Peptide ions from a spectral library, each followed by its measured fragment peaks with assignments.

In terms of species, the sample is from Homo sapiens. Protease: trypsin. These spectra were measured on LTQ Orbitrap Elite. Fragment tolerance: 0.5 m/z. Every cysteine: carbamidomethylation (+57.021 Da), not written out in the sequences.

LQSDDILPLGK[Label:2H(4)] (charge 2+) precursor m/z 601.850
197.08	1	?
208.08	3	y2+
225.02	4	?
226.07	1	?
231.94	1	?
242.04	17	b2+
243.02	3	?
244.24	1	?
247.20	2	?
249.22	1	?
272.36	2	?
278.07	1	?
288.18	2	?
292.13	2	?
329.14	3	b3+
340.21	2	?
359.27	2	?
367.27	2	?
368.74	3	?
401.29	3	y4-NH3+
418.31	34	y4+
419.33	9	y4+ 13C
431.22	3	?
432.22	3	?
454.08	5	?
484.15	4	?
527.32	12	?
531.42	13	y5+
536.44	8	y10-H2O++
545.29	13	y10++
584.57	54	?
586.85	13	?
589.63	15	?
590.56	13	?
593.18	100	parent-H2O++
644.49	6	y6+
654.24	4	?
655.38	4	?
657.43	5	?
672.43	8	b6+
702.45	5	?
717.34	4	?
719.48	9	?
725.46	5	?
751.58	8	?
759.50	6	y7+
767.50	5	b7-H2O+
768.54	6	b7-NH3+
781.92	6	?
785.49	20	b7+
786.47	7	b7+ 13C
817.54	8	?
818.45	5	?
827.43	3	?
874.62	6	y8+
875.65	2	y8+ 13C
883.53	2	?
887.65	2	?
898.62	2	?
943.55	3	y9-H2O+
944.71	2	y9-H2O+ 13C
958.60	7	?
960.57	6	?
961.65	67	y9+
962.65	29	y9+ 13C
963.61	4	?
994.77	2	?
995.62	3	b9+
1003.62	2	?
1052.62	1	b10+
1053.66	2	?
1054.76	1	?
1073.56	1	?
1105.81	1	?
Conf.: 0.99